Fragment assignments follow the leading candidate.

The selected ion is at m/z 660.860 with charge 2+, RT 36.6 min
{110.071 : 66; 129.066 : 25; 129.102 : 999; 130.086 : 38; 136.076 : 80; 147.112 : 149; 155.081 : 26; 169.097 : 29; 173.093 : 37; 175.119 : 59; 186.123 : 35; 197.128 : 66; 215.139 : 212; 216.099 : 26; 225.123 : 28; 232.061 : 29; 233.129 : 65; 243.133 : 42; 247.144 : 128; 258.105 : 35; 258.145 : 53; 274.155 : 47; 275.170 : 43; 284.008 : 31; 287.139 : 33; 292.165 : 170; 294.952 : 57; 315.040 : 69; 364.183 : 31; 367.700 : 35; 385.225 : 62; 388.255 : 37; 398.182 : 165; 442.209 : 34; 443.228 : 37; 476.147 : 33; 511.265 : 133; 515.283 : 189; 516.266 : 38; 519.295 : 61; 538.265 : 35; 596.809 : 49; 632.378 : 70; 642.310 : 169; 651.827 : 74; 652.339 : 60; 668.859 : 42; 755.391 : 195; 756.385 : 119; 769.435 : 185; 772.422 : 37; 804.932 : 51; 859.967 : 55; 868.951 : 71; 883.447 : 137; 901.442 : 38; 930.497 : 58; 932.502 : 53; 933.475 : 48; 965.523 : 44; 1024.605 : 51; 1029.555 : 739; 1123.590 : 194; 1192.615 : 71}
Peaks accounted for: 129.102 -> y1-H2O, 1029.555 -> y8, 755.391 -> internal PYHLML, 515.283 -> y8(2+), 769.435 -> y6, 292.165 -> b2, 642.310 -> internal PYHLM, 398.182 -> internal PYH, 147.112 -> y1, 511.265 -> internal PYHL, 136.076 -> imm Y, 1192.615 -> y9, 632.378 -> y5, 110.071 -> imm H, 385.225 -> y6(2+), 519.295 -> y4, 258.145 -> y2-NH3, 932.502 -> y7, 596.809 -> y9(2+), 274.155 -> b2-H2O, 275.170 -> y2, 130.086 -> y1-NH3, 388.255 -> y3
Potential peptides:
* KYPYHLMLQK | near certain
Molecular formula: C63H97N15O14S; Calculated mass: 1319.7060 Da; Matched intensity: 62%; Backbone bonds with an ion: 9 of 9; Protein: E3 ubiquitin-protein ligase HUWE1 (HUWE1, Q7Z6Z7); Protein's organism: Homo sapiens; Neutral mass: 1319.705 Da

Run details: The sample analysed here came from Homo sapiens. The peptides result from digestion with trypsin. Acquired with HCD fragmentation.